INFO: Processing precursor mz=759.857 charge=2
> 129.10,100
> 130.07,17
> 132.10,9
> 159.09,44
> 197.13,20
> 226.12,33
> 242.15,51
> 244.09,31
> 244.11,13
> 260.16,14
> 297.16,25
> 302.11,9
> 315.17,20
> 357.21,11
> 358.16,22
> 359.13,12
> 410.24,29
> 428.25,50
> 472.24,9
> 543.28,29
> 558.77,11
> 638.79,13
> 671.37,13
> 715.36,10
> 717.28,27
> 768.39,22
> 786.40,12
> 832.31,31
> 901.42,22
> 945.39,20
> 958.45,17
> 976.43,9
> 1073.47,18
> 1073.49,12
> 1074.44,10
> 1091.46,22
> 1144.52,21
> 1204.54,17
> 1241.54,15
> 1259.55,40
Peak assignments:
- y1, 132.10
- W immonium, 159.09
- y2-H2O, 242.15
- int. DQ, 244.09
- int. GW, 244.11
- y2, 260.16
- b3-H2O, 297.16
- int. WD, 302.11
- b3, 315.17
- int. DKI, 357.21
- y3-NH3, 358.16
- int. N(deam)GW, 359.13
- b4-H2O, 410.24
- b4, 428.25
- int. DKID, 472.24
- b5, 543.28
- b6, 671.37
- b7-H2O, 768.39
- b7, 786.40
- b8, 901.42
- b9, 958.45
- y8, 976.43
- y9-NH3, 1074.44
- y9, 1091.46
- b10, 1144.52
- y10, 1204.54
- b11-H2O, 1241.54
- b11, 1259.55
Peptide: ADKIDKDN(deam)GWDQL
ID confidence: confident, 99%
Mods: deamidation on N8; Elemental formula: C65H99N17O25; Theoretical neutral mass: 1517.6998 Da; Intensity explained: 66%; Cleavages seen: 10 of 12; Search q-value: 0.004; Organism: Caenorhabditis elegans; Neutral mass: 1517.699 Da; Residues the ladder does not order: A1-K3

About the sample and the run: Derived from Caenorhabditis elegans. The sample: strain: syp-4::ha(ie29); gfp::cosa-1(meIs8); genotype: HA-tagged SYP-4, GFP-tagged COSA-1; material: meiotic nuclei from germline; time: young adult (48 hours after L1); medium: peptone-enriched nematode growth medium with E. coli OP50; treatment: bait: anti-HA antibody (SYP-4::HA); extract: anti-HA immunoprecipitation, in-gel digestion. Proteins were cut into peptides with chymotrypsin.